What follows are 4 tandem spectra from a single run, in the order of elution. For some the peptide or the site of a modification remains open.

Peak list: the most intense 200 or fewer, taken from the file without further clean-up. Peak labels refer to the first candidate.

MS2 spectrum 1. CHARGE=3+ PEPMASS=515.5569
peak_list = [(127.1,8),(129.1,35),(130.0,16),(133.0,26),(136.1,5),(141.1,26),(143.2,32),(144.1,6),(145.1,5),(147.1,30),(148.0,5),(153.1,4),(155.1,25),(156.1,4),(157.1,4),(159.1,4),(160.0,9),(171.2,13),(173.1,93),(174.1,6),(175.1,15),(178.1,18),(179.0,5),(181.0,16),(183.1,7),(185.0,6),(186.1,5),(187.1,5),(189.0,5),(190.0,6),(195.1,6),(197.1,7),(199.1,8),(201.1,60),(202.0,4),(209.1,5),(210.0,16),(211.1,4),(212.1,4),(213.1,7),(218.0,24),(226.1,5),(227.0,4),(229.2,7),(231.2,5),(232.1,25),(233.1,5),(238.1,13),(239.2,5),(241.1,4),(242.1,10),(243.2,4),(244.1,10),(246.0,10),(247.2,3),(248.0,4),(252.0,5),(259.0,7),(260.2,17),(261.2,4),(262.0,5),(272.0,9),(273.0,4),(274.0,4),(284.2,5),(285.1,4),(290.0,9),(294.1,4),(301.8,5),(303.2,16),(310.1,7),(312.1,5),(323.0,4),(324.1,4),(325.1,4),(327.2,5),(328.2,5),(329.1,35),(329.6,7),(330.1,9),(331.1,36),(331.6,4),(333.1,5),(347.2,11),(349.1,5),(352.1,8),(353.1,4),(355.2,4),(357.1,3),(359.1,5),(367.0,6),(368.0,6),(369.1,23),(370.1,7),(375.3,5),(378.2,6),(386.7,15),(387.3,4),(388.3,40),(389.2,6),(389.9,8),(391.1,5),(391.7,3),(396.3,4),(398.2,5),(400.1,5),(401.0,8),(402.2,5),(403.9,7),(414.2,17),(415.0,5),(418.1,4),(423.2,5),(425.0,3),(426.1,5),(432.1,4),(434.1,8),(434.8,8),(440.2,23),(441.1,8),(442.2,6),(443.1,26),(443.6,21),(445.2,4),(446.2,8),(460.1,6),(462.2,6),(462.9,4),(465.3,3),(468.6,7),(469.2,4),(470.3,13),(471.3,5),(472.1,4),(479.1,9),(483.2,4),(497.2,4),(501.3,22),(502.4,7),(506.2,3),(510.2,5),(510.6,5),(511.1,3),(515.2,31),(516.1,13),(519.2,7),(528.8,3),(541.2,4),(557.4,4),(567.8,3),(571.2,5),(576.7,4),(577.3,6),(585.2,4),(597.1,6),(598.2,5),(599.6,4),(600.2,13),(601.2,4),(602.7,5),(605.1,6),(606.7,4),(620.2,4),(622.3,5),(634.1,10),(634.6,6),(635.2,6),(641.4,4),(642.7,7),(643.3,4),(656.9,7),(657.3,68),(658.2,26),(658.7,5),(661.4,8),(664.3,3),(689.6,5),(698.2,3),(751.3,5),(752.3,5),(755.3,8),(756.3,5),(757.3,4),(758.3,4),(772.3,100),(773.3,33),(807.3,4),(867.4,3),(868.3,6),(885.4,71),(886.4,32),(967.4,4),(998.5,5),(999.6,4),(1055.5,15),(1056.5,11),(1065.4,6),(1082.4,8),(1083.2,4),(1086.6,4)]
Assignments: 173.1 is a2, 175.1 is y1, 201.1 is b2, 232.1 is y2, 329.1 is y6^2+, 369.1 is y3, 370.1 is y3 iso1, 386.7 is y7^2+, 440.2 is y4, 441.1 is y4 iso1, 443.1 is y8^2+, 600.2 is y5, 601.2 is y5 iso1, 657.3 is y6, 658.2 is y6 iso1, 755.3 is b7-H2O or y7-NH3, 772.3 is y7, 885.4 is y8, 886.4 is y8 iso1, 998.5 is y9, 999.6 is y9 iso1, 1055.5 is y10, 1056.5 is y10 iso1
First choice: AEEC(+57.02)GILDGC(+57.02)AHGR [99%]
Molecular formula: C60H97N21O23S2
Calculated mass: 1543.6508 Da
Mass error: -1.2 ppm
Explained intensity: 34%

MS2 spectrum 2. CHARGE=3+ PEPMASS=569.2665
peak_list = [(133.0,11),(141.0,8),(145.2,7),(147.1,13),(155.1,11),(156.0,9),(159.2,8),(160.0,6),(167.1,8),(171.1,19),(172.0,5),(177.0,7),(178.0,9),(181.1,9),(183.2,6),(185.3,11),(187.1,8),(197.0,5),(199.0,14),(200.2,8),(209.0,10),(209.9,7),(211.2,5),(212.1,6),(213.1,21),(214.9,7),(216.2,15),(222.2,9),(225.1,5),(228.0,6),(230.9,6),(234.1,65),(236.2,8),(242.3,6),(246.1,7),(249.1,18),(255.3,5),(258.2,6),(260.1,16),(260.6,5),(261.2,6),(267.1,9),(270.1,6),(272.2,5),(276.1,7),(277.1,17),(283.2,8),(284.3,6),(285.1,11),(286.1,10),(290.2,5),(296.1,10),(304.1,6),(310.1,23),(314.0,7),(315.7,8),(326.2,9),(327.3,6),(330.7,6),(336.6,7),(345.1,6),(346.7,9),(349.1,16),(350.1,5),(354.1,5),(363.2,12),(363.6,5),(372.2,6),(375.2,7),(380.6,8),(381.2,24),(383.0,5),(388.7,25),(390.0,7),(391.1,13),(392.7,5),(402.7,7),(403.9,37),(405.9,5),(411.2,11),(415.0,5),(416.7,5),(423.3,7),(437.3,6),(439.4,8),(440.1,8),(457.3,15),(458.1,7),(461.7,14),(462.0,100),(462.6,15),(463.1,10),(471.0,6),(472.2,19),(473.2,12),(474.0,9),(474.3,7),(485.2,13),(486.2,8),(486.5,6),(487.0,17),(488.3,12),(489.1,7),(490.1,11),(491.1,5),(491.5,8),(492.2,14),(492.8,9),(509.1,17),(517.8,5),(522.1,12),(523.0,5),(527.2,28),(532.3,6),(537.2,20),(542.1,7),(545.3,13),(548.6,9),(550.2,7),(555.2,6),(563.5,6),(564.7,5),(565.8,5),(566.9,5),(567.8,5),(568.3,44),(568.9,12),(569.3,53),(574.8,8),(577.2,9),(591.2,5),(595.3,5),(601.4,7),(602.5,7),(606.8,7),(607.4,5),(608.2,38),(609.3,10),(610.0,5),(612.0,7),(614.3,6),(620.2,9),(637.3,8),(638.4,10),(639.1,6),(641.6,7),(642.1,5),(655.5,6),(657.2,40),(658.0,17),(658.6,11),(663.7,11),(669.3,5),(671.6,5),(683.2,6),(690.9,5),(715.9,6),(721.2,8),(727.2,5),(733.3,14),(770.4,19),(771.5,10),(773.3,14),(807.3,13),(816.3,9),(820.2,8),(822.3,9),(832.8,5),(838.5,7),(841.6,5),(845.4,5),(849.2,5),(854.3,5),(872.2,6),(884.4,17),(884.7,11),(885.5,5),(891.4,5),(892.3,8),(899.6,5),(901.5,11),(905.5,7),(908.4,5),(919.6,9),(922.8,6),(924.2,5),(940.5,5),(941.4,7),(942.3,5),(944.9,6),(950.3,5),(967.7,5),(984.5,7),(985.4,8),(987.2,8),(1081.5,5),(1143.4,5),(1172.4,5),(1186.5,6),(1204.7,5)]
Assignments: 147.1 is y1, 234.1 is y2, 249.1 is a2, 277.1 is b2, 349.1 is y3, 350.1 is y3 iso1, 485.2 is b4, 492.2 is y4-NH3, 509.1 is y4, 608.2 is y5, 609.3 is y5 iso1, 657.2 is b6, 658.0 is b6 iso1, 721.2 is y6, 770.4 is b7, 771.5 is b7 iso1, 822.3 is y7, 884.4 is b8, 985.4 is b9
First choice: FEAHGDINTIVC(+57.02)N(+0.98)SK [99%]
Molecular formula: C72H112N20O26S
Calculated mass: 1704.7777 Da
Mass error: -0.0 ppm
Explained intensity: 17%

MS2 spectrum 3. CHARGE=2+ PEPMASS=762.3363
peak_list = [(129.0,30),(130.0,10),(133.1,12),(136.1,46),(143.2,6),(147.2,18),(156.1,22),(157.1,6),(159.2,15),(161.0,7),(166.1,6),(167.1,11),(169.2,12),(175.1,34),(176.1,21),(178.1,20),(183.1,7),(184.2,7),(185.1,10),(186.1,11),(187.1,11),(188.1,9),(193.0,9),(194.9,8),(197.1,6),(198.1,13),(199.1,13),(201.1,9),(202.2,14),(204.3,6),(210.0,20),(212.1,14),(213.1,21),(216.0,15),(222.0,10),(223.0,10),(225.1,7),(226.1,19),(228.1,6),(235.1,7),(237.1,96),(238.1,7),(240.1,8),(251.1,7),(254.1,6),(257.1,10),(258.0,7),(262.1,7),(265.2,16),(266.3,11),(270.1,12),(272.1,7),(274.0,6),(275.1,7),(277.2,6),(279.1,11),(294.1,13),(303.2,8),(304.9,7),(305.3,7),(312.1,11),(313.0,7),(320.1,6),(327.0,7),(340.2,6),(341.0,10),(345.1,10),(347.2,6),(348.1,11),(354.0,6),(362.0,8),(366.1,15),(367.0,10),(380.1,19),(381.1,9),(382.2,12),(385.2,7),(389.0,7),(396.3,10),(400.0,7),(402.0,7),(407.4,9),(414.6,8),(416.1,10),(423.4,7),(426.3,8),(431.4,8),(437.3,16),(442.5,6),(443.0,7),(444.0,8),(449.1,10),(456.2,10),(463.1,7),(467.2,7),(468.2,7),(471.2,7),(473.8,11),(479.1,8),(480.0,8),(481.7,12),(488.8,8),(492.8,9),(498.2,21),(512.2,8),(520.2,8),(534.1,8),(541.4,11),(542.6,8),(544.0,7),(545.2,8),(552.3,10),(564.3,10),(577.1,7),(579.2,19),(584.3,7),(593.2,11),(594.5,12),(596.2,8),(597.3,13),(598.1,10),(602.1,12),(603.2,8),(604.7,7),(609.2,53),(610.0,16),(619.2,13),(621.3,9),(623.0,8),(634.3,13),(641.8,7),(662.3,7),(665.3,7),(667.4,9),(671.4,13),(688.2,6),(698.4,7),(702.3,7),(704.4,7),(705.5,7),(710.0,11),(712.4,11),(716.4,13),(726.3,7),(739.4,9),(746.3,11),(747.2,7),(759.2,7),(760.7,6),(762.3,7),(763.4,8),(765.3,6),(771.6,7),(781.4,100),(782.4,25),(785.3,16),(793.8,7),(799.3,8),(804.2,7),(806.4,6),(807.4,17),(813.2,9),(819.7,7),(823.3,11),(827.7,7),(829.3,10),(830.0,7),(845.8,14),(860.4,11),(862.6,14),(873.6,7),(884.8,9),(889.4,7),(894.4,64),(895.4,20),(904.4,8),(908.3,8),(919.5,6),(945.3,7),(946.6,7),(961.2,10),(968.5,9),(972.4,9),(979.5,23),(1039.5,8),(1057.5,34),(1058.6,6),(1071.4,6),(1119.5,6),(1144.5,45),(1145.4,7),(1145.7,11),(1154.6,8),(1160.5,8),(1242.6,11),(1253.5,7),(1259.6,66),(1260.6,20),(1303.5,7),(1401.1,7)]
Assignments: 136.1 is Imm-Y, 175.1 is y1, 237.1 is a2, 257.1 is y2-NH3, 265.2 is b2, 380.1 is b3, 437.3 is y3, 449.1 is b4-H2O, 467.2 is b4, 609.2 is y4, 781.4 is y6, 782.4 is y6 iso1, 894.4 is y7, 895.4 is y7 iso1, 1039.5 is y8-H2O, 1057.5 is y8, 1058.6 is y8 iso1, 1144.5 is y9, 1145.4 is y9 iso1, 1259.6 is y10, 1260.6 is y10 iso1
First choice: TYDSYLGDD(+57.02)YVR [45%] / TYDSYLGD(+57.02)DYVR [25%] / none of these [30%]
Localization is not certain.

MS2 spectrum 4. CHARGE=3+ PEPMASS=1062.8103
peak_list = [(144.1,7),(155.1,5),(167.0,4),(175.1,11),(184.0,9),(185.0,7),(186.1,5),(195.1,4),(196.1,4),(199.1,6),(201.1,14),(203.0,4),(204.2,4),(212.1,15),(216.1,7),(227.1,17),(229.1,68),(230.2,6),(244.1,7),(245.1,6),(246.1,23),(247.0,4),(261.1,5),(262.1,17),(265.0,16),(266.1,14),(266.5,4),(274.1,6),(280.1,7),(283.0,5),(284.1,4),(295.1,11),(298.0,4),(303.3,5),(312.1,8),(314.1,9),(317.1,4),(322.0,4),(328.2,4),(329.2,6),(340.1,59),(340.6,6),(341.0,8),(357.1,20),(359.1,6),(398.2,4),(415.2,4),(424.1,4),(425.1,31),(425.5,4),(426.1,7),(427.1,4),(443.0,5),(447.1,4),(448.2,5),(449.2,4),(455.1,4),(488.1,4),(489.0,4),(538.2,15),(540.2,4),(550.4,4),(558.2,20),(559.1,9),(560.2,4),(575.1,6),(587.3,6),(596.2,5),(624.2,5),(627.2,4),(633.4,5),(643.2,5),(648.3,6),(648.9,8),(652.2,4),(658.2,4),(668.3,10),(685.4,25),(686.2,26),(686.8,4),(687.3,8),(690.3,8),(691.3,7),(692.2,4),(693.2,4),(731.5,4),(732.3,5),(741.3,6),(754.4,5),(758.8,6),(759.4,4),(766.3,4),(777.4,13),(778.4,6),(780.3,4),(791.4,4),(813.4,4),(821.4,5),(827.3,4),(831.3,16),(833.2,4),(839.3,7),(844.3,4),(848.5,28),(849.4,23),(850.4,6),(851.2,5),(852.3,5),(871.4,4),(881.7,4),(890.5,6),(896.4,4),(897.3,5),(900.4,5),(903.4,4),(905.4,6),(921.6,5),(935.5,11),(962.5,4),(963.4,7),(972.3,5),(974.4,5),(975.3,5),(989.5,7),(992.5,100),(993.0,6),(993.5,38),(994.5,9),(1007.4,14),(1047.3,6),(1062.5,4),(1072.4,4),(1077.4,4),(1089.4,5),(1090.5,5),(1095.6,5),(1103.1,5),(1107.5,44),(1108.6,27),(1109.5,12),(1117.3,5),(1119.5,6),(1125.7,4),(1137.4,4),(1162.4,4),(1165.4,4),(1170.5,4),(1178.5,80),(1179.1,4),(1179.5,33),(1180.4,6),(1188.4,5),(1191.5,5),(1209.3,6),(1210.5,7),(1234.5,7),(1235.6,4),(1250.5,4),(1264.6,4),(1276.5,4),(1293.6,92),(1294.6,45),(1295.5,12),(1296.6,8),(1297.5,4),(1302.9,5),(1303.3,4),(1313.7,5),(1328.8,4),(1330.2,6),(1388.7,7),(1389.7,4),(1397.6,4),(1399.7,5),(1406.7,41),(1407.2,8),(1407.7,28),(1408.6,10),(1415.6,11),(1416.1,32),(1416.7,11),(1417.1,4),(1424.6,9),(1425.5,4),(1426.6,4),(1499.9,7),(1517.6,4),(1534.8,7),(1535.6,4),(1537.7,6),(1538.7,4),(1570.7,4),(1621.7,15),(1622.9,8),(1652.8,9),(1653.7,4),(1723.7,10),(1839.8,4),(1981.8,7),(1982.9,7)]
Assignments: 144.1 is a1, 175.1 is y1, 201.1 is a2, 212.1 is b2-NH3, 229.1 is b2, 262.1 is y2, 340.1 is b3-NH3, 357.1 is b3, 425.1 is y3, 538.2 is y4, 668.3 is y5-NH3, 685.4 is y5, 831.3 is y6-NH3, 848.5 is y6, 897.3 is b8-NH3, 935.5 is y7, 974.4 is y8-H2O, 992.5 is y8, 1090.5 is y9-NH3, 1107.5 is y9, 1108.6 is y9 iso1, 1178.5 is y10, 1188.4 is b10-NH3, 1276.5 is y11-NH3, 1293.6 is y11, 1294.6 is y11 iso1, 1388.7 is y12-H2O, 1406.7 is y12, 1415.6 is y25^2+, 1534.8 is y13, 1621.7 is y14, 1652.8 is b15, 1653.7 is b15 iso1, 1981.8 is y18, 1982.9 is y18 iso1
First choice: (+57.02)-NGQPESEDKYGTTTSQLDADGSYFLYSR [70%] / none of these [30%]

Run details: The protease here was trypsin. Precursors were fragmented using HCD. Fragments were measured at unit resolution, so match them within 0.5 m/z.